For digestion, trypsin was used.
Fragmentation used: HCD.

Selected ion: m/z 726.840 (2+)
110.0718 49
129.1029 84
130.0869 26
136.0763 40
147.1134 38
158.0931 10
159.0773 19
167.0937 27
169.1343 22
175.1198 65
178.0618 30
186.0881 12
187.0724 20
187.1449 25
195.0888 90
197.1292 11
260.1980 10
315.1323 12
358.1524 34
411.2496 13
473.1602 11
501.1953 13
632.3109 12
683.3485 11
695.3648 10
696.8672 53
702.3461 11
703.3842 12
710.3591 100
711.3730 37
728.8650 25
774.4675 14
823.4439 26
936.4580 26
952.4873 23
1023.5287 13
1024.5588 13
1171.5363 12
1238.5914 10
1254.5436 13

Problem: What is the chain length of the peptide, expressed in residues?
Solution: The peptide is 13 residues long.

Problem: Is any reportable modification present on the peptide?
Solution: None to report.

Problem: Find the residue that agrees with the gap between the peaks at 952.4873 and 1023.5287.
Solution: The gap amounts to 71.0414; the matching residue is alanine (A) at residue mass 71.0371.

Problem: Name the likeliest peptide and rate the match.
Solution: DAENAEIPSDVHR
Confidence in the match: firm, 99%

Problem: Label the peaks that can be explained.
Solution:
m/z 110.0718: imm H
m/z 158.0931: y1-NH3
m/z 159.0773: a2
m/z 175.1198: y1
m/z 187.0724: b2
m/z 315.1323: internal-AEN
m/z 411.2496: y3
m/z 501.1953: b5
m/z 710.3591: y6
m/z 823.4439: y7
m/z 952.4873: y8
m/z 1023.5287: y9

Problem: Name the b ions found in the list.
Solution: b2 and b5.

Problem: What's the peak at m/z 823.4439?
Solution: The peak at m/z 823.4439 belongs to y7, i.e. the last 7 residues (IPSDVHR), charge 1+.

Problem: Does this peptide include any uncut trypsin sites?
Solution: No missed cleavages.